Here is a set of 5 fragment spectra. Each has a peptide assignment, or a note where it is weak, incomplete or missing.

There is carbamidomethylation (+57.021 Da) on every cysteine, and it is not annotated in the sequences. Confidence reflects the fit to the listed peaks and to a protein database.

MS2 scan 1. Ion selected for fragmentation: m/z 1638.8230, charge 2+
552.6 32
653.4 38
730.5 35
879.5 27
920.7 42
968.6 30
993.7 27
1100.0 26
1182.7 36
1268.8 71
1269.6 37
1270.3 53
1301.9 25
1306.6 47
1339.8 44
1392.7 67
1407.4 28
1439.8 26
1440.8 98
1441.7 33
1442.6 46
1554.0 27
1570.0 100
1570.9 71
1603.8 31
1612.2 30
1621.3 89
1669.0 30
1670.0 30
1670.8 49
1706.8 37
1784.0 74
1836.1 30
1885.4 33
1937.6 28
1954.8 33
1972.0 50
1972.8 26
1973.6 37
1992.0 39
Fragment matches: 1570.0 is y(13), 1440.8 is y(12), 1268.8 is y(10), 1570.9 is y(13) M+1, 1392.7 is b(13), 1339.8 is y(11), 653.4 is y(5), 1269.6 is y(10) M+1, 1706.8 is b(16), 1441.7 is y(12) M+1, 1669.0 is y(14), 1670.0 is y(14) M+1, 1836.1 is b(17), 879.5 is y(7), 993.7 is y(8), 1100.0 is y(19)++
Best match: NNLSFIETSALDSTNVETAFQNILTEIYK via the M+1 peak
Conf.: moderate
Alternative assignments: NNLSFIETSALDSTN[Deamidated]VETAFQNILTEIYK, very weak
Deamidation and a 13C precursor both add about 1 Da.

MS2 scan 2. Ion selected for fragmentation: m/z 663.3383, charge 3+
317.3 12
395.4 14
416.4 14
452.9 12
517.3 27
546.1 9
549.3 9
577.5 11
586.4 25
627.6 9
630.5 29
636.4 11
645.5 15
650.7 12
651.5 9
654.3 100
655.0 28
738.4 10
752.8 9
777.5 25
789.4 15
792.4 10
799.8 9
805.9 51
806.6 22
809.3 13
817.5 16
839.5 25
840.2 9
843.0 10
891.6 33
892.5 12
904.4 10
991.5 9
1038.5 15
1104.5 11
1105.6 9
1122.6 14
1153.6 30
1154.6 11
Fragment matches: 654.3 is b(7), 805.9 is b(16)++, 586.4 is y(11)++, 817.5 is b(8), 789.4 is y(7), 395.4 is y(7)++, 452.9 is y(8)++, 636.4 is b(7)-H2O, 904.4 is y(8), 752.8 is y(14)++
Best match: GIAELGIYPAVDPLDSN[Deamidated]SR
Conf.: weak

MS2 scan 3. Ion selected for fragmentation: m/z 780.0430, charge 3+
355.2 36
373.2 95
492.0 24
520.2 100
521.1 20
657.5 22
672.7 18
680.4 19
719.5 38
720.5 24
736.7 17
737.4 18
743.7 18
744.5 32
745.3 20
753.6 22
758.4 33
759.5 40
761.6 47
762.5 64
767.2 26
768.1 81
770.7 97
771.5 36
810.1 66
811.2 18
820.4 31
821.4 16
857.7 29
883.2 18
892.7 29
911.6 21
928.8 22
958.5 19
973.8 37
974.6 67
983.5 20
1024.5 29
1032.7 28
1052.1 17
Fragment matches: 373.2 is b(4), 810.1 is b(16)++, 759.5 is b(15)++, 719.5 is y(6), 355.2 is b(4)-H2O, 820.4 is y(7), 892.7 is y(17)-H2O++, 1024.5 is y(9), 1032.7 is y(19)++, 657.5 is b(13)++, 743.7 is y(14)++, 1052.1 is y(20)-H2O++, 821.4 is y(7) M+1
Best match: TDGVYSTQVGYAAGFTPNPTYK via the M+1 peak
Conf.: strong
Formula: C106H153N25O35
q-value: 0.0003

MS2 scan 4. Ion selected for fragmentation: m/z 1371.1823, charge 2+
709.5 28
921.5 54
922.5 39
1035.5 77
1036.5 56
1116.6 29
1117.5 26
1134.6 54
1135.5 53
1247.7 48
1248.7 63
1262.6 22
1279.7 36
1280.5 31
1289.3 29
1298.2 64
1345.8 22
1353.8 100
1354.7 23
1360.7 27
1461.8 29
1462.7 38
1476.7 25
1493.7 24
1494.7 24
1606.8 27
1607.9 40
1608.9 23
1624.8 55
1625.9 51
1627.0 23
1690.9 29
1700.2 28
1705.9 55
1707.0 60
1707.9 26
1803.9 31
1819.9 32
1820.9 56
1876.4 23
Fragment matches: no assignments
Best match: unknown

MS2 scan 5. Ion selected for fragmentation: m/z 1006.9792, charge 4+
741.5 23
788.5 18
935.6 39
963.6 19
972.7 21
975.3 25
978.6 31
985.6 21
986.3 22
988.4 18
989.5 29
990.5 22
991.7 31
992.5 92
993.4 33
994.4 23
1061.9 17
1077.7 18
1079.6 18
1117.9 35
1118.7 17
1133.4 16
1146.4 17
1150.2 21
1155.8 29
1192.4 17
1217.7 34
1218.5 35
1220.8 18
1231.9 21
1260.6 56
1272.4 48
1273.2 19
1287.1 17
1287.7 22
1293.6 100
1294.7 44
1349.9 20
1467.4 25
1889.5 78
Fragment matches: 992.5 is y(8), 935.6 is y(7), 1217.7 is b(10), 993.4 is y(8) M+1, 991.7 is b(8), 741.5 is b(12)++, 963.6 is a(8), 1077.7 is b(18)-H2O++, 788.5 is y(6)
Best match: WVHPEIDNPEYTPDSN[Deamidated]LYKYDDIGAVGFDLWQVK
Conf.: very weak
Alternative assignments: WVHPEIDNPEYTPDSNLYKYDDIGAVGFDLWQVK via the M+1 peak, very weak; WVHPEIDN[Deamidated]PEYTPDSNLYKYDDIGAVGFDLWQVK, very weak

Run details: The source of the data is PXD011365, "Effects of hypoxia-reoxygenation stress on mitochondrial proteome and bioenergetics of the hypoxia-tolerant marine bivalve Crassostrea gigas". The origin of the sample is Magallana gigas. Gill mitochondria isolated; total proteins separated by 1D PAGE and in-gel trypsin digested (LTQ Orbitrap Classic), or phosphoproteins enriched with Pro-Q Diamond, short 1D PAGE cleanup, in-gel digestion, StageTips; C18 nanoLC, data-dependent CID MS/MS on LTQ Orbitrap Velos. Proteins were digested with trypsin. Low-resolution MS/MS; allow 0.5 m/z on fragment masses.